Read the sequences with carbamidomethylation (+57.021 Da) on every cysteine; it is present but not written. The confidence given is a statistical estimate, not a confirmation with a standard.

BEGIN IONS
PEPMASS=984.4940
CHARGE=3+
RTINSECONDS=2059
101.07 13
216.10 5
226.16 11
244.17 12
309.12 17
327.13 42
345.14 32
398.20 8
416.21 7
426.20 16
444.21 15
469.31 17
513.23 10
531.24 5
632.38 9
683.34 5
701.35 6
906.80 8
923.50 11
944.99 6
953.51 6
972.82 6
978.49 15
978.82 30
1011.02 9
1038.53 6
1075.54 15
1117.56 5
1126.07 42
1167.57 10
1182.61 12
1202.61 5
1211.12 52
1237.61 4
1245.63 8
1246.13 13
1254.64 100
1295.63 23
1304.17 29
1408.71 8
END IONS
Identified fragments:
244.17  y2 +PK
469.31  y4 +PK
632.38  y5 +Y
923.50  y7 +YQ
1038.53  y8 +D
1167.57  y9 +E
1295.63  y10 +Q
1408.71  y11 +I
953.51  y15++
1011.02  y16++ +D
1075.54  y17++ +E
1126.07  y18++ +T
1182.61  y19++ +L
1211.12  y20++ +G
1254.64  y21++ +S
1304.17  y22++ +V
345.14  b3 +ESQ
444.21  b4 +V
531.24  b5 +S
701.35  b7 +GL
226.16  y2-H2O
944.99  y15-NH3++
1117.56  y18-NH3++
1202.61  y20-NH3++
1245.63  y21-H2O++
1246.13  y21-NH3++
327.13  b3-H2O
426.20  b4-H2O
513.23  b5-H2O
683.34  b7-H2O
416.21  a4
978.49  p-H2O+++
978.82  p-NH3+++
216.10  internal SQ
101.07  Q immonium
Suggested sequence: ESQVSGLTEDQQKLIQEDYQYPKPK
Confidence: 99%
Modified residues: none; Molecular formula: C129H203N33O46; Monoisotopic mass: 2950.4560 Da; Order taken from the database: E1-Q3, Q11-L14, Y19-Q20, P22-K23, P24-K25

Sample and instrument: Recorded for this sample: run type: standard. Fragmentation type: HCD. The sample consists of synthetic peptides.